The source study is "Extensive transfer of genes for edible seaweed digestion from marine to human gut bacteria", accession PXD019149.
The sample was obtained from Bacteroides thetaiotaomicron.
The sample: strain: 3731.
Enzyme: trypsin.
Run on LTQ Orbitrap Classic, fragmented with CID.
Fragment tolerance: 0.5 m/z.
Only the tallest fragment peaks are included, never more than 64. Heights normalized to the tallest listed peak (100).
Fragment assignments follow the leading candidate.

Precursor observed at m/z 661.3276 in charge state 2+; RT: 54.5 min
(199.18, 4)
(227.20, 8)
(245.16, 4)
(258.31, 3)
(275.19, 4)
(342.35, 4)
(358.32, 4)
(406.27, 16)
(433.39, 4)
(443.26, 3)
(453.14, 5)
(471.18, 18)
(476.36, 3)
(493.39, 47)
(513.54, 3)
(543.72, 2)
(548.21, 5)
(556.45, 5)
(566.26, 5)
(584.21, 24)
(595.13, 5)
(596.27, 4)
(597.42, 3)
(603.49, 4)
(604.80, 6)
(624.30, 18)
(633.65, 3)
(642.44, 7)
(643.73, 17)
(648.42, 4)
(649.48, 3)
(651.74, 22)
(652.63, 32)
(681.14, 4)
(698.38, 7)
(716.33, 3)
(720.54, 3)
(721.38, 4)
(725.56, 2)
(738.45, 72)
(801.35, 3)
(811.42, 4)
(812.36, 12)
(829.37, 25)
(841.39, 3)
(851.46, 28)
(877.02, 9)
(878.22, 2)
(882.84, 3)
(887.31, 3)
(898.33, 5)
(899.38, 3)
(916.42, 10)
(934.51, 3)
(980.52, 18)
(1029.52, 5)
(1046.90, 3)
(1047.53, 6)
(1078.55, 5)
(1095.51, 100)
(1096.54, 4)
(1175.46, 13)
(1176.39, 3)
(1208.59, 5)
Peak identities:
a2 199.18
b2 227.20
y2 275.19
b3 342.35
y3 406.27
a4 443.26
b4 471.18
y4 493.39
b5-H2O 566.26
b5 584.21
y10^2 604.80
y5 624.30
precursor-H2O^2 652.63
b6 698.38
y6-NH3 721.38
y6 738.45
b7-H2O 811.42
b7-NH3 812.36
b7 829.37
y7 851.46
b8 916.42
y8 980.52
b9-H2O 1029.52
b9 1047.53
y9-NH3 1078.55
y9 1095.51
y9+i 1096.54
b10 1175.46
b10+i 1176.39
y10 1208.59
Best match: ILDEINMSMQK
Probability: 99%
Modifications: none
Formula: C55H96N14O19S2
Calculated monoisotopic mass: 1320.6418 Da
Intensity explained: 76%
Backbone bonds with an ion: 10 of 10
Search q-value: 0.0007
Protein's organism: Bacteroides thetaiotaomicron
Measured neutral mass: 1320.641 Da
Residues whose order the peaks leave open: none